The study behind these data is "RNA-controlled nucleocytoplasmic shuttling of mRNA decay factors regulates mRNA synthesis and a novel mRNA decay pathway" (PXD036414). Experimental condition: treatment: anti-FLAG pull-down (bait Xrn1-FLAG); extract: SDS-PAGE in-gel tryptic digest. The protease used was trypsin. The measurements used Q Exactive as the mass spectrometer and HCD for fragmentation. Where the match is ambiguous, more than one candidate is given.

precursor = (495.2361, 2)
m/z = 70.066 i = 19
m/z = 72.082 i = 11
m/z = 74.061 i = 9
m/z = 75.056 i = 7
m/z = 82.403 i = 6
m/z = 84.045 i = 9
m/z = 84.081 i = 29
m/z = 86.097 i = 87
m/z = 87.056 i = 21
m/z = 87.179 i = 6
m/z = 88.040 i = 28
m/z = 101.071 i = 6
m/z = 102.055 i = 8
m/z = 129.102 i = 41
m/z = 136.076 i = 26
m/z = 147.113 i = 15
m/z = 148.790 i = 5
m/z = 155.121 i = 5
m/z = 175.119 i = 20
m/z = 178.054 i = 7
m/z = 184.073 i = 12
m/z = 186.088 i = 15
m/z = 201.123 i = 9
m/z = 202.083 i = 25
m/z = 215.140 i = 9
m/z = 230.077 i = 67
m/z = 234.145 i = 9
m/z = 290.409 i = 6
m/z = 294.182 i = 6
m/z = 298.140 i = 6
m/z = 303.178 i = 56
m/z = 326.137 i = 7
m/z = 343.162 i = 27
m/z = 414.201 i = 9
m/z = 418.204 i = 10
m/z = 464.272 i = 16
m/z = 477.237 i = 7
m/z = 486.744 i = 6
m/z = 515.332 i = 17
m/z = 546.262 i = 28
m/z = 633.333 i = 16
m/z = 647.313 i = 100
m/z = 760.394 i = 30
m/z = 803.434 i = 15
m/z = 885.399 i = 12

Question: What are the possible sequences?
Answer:
- NDITQDQR, 99%

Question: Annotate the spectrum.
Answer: 175.12 y1, 303.18 y2, 418.20 y3, 546.26 y4, 647.31 y5, 760.39 y6, 230.08 b2, 343.16 b3, 326.14 b3-NH3, 87.06 a1, 202.08 a2, 215.14 int. IT, 74.06 immonium T, 84.05 immonium Q-NH3, 86.10 immonium L/I, 88.04 immonium D, 101.07 immonium Q